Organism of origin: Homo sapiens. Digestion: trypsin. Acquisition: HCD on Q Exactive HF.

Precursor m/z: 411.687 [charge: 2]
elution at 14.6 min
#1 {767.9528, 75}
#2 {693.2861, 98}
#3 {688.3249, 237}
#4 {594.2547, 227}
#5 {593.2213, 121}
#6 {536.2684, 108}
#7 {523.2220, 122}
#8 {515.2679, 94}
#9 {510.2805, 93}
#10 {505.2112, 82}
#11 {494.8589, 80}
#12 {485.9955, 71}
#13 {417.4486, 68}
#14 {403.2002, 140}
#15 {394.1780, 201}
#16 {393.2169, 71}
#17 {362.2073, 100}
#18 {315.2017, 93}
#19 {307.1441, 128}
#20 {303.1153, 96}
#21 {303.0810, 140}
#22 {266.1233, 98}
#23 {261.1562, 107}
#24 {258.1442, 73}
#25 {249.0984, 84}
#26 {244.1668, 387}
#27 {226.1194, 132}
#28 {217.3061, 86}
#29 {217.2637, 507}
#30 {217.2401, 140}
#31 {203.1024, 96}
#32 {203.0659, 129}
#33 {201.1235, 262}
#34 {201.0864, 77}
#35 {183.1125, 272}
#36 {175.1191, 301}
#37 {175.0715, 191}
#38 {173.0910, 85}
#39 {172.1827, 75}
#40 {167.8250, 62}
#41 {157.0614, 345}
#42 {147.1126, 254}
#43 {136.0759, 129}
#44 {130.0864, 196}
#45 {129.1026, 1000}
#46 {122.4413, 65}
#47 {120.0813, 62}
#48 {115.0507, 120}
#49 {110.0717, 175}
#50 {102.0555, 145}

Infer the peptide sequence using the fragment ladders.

A precursor at m/z 411.687 with charge 2+ means a neutral mass of 821.359 Da.

Start at 19.018 (water plus a proton) and follow the y series from the C-terminus:
y1 147.1126: +128.0948 = K
y2 307.1441: +160.0315 = C(+57.02)
y3 394.1780: +87.0339 = S
y4 523.2220: +129.0440 = E
y5 594.2547: +71.0327 = A
The gap from the last y ion to the whole peptide (MH+) is 228.11, which corresponds to perhaps D + L/I, or E + V, or M + P (order unknown)

The steps fix <228.11>AESC[Carbamidomethyl]K, where a mass stands for residues that they leave open.

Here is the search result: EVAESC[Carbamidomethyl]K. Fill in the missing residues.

The gap of 228.11 is EV, calculated 228.111.
Peptide mass: 821.359 Da (calculated).

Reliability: almost certain, 99%
Identified fragments: 147.1126 -> y_1, 307.1441 -> y_2, 394.1780 -> y_3, 523.2220 -> y_4, 594.2547 -> y_5, 129.1026 -> y_1-H2O, 130.0864 -> y_1-NH3, 505.2112 -> y_4-H2O, 102.0555 -> a_1, 201.1235 -> a_2